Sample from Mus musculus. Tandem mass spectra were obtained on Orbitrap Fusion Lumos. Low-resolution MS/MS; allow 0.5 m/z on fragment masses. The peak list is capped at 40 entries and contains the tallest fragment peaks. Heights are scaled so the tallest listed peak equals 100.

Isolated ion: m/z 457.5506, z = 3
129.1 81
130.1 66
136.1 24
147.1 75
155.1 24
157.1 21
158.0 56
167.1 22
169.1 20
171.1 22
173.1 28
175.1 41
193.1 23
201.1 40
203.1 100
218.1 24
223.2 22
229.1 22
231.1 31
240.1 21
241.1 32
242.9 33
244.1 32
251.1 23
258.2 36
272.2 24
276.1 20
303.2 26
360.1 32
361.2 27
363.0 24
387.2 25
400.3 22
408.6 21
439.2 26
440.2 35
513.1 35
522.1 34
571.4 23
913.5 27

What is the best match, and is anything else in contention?
MVEAVDRT(+79.97)IEK (confidence 99%)

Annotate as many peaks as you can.
129.1 → y1-H2O
147.1 → y1
203.1 → a2
231.1 → b2
242.9 → y5+++
276.1 → y2
360.1 → b3
913.5 → y8-H3PO4

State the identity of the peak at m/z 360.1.
The annotation at m/z 360.1 is b3, which stands for the first 3 residues (MVE), charge 1+.

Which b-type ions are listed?
b2 and b3.

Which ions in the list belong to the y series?
y1, y2 and y5.

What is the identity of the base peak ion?
At m/z 203.1: a2, corresponding to the first 2 residues (MV), charge 1+, minus CO.